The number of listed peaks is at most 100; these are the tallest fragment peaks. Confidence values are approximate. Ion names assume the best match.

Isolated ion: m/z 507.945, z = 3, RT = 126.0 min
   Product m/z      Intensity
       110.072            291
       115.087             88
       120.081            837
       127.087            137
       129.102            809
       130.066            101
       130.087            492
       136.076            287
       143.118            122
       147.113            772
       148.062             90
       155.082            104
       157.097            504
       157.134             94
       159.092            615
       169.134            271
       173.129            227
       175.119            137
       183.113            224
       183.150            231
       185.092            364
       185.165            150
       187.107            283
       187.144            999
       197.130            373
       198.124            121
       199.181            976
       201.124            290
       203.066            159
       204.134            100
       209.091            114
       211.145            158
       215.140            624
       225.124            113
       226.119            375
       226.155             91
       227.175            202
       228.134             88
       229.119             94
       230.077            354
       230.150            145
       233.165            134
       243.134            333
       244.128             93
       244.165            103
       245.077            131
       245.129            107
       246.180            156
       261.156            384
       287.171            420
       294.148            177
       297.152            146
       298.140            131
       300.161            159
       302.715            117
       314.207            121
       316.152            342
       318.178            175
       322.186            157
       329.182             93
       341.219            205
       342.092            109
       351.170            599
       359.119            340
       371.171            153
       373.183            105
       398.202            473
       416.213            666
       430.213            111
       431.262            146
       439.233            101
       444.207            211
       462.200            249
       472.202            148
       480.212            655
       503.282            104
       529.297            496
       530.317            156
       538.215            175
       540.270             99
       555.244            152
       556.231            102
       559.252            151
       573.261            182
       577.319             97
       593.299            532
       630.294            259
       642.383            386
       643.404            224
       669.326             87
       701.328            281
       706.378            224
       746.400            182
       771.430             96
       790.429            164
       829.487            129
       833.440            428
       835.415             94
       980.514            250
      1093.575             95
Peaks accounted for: Imm-F = 120.081; y1-H2O+ = 129.102; y1-NH3+ = 130.087; y1+ = 147.113; a2+ = 199.181; b2+ = 227.175; y2-NH3+ = 244.128; y2+ = 261.156; b3+ = 314.207; y4+ = 503.282; y6+ = 746.400; b8+ = 833.440; y8+ = 980.514
Candidate peptides:
#1 LLSDLFSGK[Carboxymethyl]ELNK (leaning, 75%)
Precursor neutral mass: 1520.813 Da

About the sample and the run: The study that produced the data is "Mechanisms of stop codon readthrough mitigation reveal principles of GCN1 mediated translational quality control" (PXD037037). Species listed for the study: Caenorhabditis elegans and Homo sapiens. Cleavage enzyme: trypsin. Acquired on Q Exactive HF with HCD.